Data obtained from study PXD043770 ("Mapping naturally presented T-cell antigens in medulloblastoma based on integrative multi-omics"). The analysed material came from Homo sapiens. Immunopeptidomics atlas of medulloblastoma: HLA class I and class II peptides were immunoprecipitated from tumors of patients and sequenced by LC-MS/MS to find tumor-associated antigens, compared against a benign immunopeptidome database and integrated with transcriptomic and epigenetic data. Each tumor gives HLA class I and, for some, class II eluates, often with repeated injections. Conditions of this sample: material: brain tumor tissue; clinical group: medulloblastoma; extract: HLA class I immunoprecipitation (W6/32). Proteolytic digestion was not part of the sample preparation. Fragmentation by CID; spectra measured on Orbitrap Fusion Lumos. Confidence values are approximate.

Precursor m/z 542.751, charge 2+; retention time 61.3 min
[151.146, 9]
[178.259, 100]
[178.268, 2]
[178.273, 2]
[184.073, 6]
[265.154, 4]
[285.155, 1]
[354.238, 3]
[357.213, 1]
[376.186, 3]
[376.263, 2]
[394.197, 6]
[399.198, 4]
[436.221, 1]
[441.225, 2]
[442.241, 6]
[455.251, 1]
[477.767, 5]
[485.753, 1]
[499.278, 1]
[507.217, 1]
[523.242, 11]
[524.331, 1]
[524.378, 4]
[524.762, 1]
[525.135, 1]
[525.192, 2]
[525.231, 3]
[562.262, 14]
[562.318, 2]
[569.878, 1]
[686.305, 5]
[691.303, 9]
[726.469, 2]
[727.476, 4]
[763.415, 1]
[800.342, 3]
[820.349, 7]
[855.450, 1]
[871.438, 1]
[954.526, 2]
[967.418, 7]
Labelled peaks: 265.154 y2 | 394.197 y3 | 523.242 y4 | 686.305 y5 | 800.342 y6 | 285.155 b3 | 399.198 b4 | 562.262 b5 | 691.303 b6 | 820.349 b7 | 967.418 b8 | 376.186 y3-H2O
Suggested sequence: GQVNYEEFV 99%
Calculated mass: 1083.4873 Da; Explained intensity: 31%; Bonds covered: 6 of 8; Residues whose order the peaks leave open: G1-V3